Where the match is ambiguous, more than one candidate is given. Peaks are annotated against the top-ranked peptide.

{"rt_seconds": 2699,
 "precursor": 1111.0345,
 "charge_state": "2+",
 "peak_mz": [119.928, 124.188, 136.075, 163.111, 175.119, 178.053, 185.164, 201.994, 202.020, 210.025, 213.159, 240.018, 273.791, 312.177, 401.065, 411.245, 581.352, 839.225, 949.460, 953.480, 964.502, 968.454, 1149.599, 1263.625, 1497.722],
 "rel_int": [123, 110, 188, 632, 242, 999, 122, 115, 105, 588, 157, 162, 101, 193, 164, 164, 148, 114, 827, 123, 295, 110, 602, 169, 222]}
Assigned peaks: {"imm Y": 136.075, "y1": 175.119, "a2": 185.164, "b2": 213.159, "y2": 312.177, "y3": 411.245, "y5": 581.352, "y8": 953.480, "y10": 1149.599}
Plausible peptides:
- LVYSTC[Carbamidomethyl]SFNPVENEAVVHR (secure)
Theoretical neutral mass: 2220.0634 Da | Intensity explained: 29% | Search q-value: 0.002 | Stretches of unproven order: L1-V2, Y3-N9, P10-V11, E12-E14, A15-V16

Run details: enzyme=trypsin. Instrument = Q Exactive; fragmentation = HCD.